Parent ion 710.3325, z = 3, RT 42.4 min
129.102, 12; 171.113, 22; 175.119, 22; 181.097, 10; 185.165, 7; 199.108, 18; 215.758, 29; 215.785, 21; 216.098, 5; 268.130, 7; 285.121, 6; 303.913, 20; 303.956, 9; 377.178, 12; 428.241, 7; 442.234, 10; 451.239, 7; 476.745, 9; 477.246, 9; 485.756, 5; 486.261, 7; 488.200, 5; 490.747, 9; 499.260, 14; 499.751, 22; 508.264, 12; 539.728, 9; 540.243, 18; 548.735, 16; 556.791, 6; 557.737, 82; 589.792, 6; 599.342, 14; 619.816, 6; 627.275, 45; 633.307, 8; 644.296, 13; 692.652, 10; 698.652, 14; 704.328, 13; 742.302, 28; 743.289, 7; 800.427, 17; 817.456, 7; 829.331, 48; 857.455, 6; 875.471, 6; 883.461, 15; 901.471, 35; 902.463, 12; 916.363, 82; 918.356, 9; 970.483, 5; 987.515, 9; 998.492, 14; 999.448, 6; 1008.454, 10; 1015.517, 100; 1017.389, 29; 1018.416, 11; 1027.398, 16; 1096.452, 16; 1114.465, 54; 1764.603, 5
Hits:
* LSRLESGGTNPTSSDSYSDR	firm
Mods: none | Formula: C85H137N27O37 | Calculated mass: 2127.9669 Da | Protein match: Protein phosphatase 1 regulatory subunit 12B (Ppp1r12b, Q8BG95) | Protein positions: 828-847 | Taxon: Mus musculus | Measured neutral mass: 2127.976 Da | Order taken from the database: S2-G8, S18-D19
Explained peaks:
129.102, 12 ?; 171.113, 22 internal PT-CO; 175.119, 22 y1+; 181.097, 10 internal PT-H2O; 185.165, 7 ?; 199.108, 18 internal PT; 215.758, 29 ?; 215.785, 21 ?; 216.098, 5 internal TN; 268.130, 7 ?; 285.121, 6 ?; 303.913, 20 ?; 303.956, 9 ?; 377.178, 12 y3+; 428.241, 7 ?; 442.234, 10 b9-H2O++; 451.239, 7 b9++; 476.745, 9 ?; 477.246, 9 ?; 485.756, 5 ?; 486.261, 7 ?; 488.200, 5 internal PTSSD; 490.747, 9 ?; 499.260, 14 b10-H2O++; 499.751, 22 b10-NH3++; 508.264, 12 b10++; 539.728, 9 ?; 540.243, 18 y4+; 548.735, 16 y10-H2O++; 556.791, 6 b11++; 557.737, 82 y10++; 589.792, 6 ?; 599.342, 14 ?; 619.816, 6 ?; 627.275, 45 y5+; 633.307, 8 ?; 644.296, 13 ?; 692.652, 10 ?; 698.652, 14 ?; 704.328, 13 precursor-H2O+++; 742.302, 28 y6+; 743.289, 7 ?; 800.427, 17 b8+; 817.456, 7 ?; 829.331, 48 y7+; 857.455, 6 ?; 875.471, 6 ?; 883.461, 15 b9-H2O+; 901.471, 35 b9+; 902.463, 12 ?; 916.363, 82 y8+; 918.356, 9 ?; 970.483, 5 ?; 987.515, 9 ?; 998.492, 14 b10-NH3+; 999.448, 6 y19-H2O++; 1008.454, 10 y19++; 1015.517, 100 b10+; 1017.389, 29 ?; 1018.416, 11 ?; 1027.398, 16 ?; 1096.452, 16 y10-H2O+; 1114.465, 54 y10+; 1764.603, 5 ?

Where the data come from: This sample is of Mus musculus origin. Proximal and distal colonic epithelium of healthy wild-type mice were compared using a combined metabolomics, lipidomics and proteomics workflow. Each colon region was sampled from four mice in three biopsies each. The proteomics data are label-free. Sample details: genotype: wild type; health: healthy. Protease: trypsin. The fragmentation method was HCD, and the measurements were made on Q Exactive HF-X.